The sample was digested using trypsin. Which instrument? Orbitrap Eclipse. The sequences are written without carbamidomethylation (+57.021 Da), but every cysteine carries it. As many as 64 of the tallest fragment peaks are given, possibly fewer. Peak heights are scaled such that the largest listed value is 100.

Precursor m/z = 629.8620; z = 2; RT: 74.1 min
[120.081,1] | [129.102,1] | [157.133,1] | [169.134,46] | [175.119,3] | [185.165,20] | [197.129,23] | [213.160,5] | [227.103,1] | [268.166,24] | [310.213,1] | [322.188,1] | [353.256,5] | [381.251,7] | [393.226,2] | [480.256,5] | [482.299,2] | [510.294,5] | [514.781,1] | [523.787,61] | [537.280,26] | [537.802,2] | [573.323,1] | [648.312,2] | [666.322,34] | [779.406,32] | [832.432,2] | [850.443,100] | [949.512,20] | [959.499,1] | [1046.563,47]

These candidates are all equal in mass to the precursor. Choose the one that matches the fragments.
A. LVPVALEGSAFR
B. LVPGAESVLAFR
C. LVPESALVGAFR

Choice A (LVPVALEGSAFR). Compare the matched b and y ions: 14 for A, 9 for B and 9 for C.

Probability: 99%
What each peak is:
y8	850.443
y10++	523.787
y10	1046.563
int VP-CO	169.134
y6	666.322
y7	779.406
y5	537.280
int PVA	268.166
int VP	197.129
a2	185.165
y9	949.512
int PVAL	381.251
b2	213.160
int PVALE	510.294
y4	480.256
y1	175.119
y8-H2O	832.432
y6-H2O	648.312
y3	393.226
y10-H2O++	514.781
F immonium	120.081
y11++	573.323
y2	322.188
b3	310.213